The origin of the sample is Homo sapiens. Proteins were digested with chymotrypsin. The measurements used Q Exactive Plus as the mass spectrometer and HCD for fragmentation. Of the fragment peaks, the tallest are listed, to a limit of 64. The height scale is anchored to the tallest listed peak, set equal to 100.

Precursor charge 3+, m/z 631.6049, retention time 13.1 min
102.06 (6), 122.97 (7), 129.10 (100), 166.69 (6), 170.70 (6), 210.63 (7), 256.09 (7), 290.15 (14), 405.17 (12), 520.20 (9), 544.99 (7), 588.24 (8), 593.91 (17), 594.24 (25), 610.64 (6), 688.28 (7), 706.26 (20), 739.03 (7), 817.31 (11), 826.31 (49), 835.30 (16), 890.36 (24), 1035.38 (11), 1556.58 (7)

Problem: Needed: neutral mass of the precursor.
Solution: A neutral mass of 1891.793 Da follows from (m/z − 1.00728) × 3.

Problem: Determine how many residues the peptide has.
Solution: 16 amino acid residues.

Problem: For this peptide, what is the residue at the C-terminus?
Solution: Aspartate (D)

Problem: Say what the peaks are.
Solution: 826.31 is y14^2+, 594.24 is y15^3+ 13C, 890.36 is y15^2+, 706.26 is y6, 593.91 is y15^3+, 835.30 is y7, 290.15 is y2, 405.17 is y3, 1035.38 is y9, 520.20 is y4, 102.06 is imm E

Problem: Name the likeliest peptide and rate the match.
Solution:
1. IKDDEKEAEEGEDDRD	secure, 99%